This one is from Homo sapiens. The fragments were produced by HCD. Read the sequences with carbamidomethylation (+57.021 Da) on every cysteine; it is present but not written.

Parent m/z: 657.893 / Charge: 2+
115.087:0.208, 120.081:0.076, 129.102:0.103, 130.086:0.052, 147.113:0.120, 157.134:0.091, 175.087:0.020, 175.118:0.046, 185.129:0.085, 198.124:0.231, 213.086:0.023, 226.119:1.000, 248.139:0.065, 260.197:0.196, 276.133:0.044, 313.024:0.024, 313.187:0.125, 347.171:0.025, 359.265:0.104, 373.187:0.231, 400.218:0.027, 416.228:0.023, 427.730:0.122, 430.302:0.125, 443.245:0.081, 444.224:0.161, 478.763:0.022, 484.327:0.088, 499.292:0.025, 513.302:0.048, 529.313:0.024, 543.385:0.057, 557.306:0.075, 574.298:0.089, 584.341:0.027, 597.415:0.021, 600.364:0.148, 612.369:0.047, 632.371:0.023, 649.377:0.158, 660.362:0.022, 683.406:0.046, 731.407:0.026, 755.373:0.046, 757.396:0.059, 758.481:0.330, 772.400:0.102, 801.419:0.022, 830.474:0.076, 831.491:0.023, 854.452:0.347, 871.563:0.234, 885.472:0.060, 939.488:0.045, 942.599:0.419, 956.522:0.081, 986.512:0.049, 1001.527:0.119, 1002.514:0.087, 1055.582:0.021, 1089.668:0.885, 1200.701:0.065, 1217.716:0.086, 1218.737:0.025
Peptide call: PQFALTNIAVLK
Certainty: 99%
Modifications: none; Formula: C62H103N15O16; Theoretical neutral mass: 1313.7707 Da; Source protein: HLA class II histocompatibility antigen, DQ alpha 1 chain (HLA-DQA1, P01909); Position in protein: 81-92; Organism: Homo sapiens; Residues whose order the peaks leave open: T6-N7
What each peak is: 120.081 = Imm-F | 129.102 = y1-18 | 130.086 = y1-17 | 147.113 = y1 | 157.134 = int. AL-28 | 185.129 = int. AL | 198.124 = a2 | 226.119 = b2 | 248.139 = int. QF-28 | 260.197 = y2 | 276.133 = int. QF | 347.171 = int. QFA | 359.265 = y3 | 373.187 = b3 | 400.218 = int. ALTN | 416.228 = a4 | 430.302 = y4 | 444.224 = b4 | 529.313 = a5 | 543.385 = y5 | 557.306 = b5 | 600.364 = y11-18^2 | 649.377 = precursor-17^2 | 755.373 = b7-17 | 758.481 = y7 | 772.400 = b7 | 871.563 = y8 | 939.488 = b9-17 | 942.599 = y9 | 956.522 = b9 | 1055.582 = b10 | 1089.668 = y10 | 1200.701 = y11-17 | 1217.716 = y11